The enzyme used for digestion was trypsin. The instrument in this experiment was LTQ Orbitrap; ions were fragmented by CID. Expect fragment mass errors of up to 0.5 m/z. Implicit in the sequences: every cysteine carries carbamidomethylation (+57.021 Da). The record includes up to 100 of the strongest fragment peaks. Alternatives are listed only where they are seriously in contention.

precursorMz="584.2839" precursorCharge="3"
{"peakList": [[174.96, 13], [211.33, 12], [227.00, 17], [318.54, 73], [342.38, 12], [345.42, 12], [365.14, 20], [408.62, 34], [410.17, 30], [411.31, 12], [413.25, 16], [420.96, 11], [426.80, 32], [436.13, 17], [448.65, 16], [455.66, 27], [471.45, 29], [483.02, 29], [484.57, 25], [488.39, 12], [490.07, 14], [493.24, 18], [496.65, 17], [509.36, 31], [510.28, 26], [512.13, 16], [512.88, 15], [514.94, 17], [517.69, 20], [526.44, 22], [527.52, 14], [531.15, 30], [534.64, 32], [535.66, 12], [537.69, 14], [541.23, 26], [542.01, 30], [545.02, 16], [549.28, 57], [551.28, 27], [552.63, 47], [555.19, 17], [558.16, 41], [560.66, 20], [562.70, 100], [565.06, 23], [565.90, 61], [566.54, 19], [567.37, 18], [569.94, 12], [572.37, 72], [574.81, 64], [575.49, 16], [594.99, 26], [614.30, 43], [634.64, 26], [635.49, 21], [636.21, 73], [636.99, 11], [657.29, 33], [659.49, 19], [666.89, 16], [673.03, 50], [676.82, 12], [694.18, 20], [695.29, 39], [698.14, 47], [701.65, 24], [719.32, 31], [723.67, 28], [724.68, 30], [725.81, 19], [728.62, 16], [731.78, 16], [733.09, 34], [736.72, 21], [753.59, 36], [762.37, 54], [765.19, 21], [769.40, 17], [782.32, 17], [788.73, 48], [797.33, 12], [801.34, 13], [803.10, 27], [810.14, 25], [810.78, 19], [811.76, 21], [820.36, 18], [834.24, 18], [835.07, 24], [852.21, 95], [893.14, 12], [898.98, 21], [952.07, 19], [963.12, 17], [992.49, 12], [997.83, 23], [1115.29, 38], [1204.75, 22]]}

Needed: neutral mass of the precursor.
1749.830 Da, where the mass equals 3 times (m/z − 1.00728).

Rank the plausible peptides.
{"LLKNEDGESESM[+15.9949]VQR": "98%"}

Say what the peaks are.
174.96 = y1, 227.00 = b2, 318.54 = y5++, 426.80 = y7++, 531.15 = y4-H2O, 549.28 = y4, 558.16 = b10++, 636.21 = y5, 695.29 = b6-H2O, 724.68 = b13++, 765.19 = y6, 788.73 = b14++, 852.21 = y7, 1115.29 = b10